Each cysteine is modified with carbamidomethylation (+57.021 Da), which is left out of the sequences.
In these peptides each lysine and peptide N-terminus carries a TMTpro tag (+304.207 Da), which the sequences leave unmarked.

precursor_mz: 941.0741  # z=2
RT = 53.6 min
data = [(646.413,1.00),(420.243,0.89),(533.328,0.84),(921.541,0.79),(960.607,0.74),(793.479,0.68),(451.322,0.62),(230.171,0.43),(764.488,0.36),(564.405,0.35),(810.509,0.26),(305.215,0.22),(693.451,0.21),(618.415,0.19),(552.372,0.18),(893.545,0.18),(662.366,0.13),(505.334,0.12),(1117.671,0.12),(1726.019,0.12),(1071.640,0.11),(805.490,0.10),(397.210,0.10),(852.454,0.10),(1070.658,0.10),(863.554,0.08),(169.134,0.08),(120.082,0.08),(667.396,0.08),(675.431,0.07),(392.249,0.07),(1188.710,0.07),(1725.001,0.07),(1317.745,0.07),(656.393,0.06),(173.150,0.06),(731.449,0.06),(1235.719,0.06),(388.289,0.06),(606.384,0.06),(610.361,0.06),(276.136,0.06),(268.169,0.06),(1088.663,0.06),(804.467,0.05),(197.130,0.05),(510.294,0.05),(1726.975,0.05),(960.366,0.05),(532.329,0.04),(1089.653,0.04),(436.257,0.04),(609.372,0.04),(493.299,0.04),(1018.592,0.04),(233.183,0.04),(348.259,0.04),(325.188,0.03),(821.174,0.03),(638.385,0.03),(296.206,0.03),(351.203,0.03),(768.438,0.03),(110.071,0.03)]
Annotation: 120.082 = imm(F), 169.134 = int PV-CO, 197.130 = int PV, 268.169 = int PVA, 276.136 = int FQ, 305.215 = cleaved tag, 325.188 = int QPV, 392.249 = a1, 397.210 = int PVAE, 420.243 = b1, 451.322 = y1, 505.334 = a2, 510.294 = int PVAEL, 533.328 = b2, 564.405 = y2, 609.372 = y8-H2O++, 618.415 = a3, 646.413 = b3, 675.431 = y3-H2O, 693.451 = y3, 731.449 = y10++, 764.488 = y4, 793.479 = b4, 863.554 = y5, 893.545 = a5, 921.541 = b5, 960.607 = y6, 1018.592 = b6, 1070.658 = y7-H2O, 1071.640 = y7-NH3, 1088.663 = y7, 1117.671 = b7, 1188.710 = b8, 1317.745 = b9
What it could be: {"DLLFQPVAELK": "high"}
Modified residues: only the fixed ones | Formula: C76[13C]14H147N15[15N]4O23 | Calculated mass: 1880.1268 Da | Bond coverage: 10 of 10 | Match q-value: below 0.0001 | Source protein: ATP-dependent 6-phosphofructokinase, platelet type (Pfkp, Q9WUA3) | Protein's organism: Mus musculus | Neutral mass: 1880.134 Da

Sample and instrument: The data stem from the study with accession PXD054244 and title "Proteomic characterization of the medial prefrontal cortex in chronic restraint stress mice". The material is from Mus musculus. Experimental condition: material: medial prefrontal cortex. Proteins were subjected to digestion with trypsin. Mass spectrometer: Orbitrap Fusion Lumos.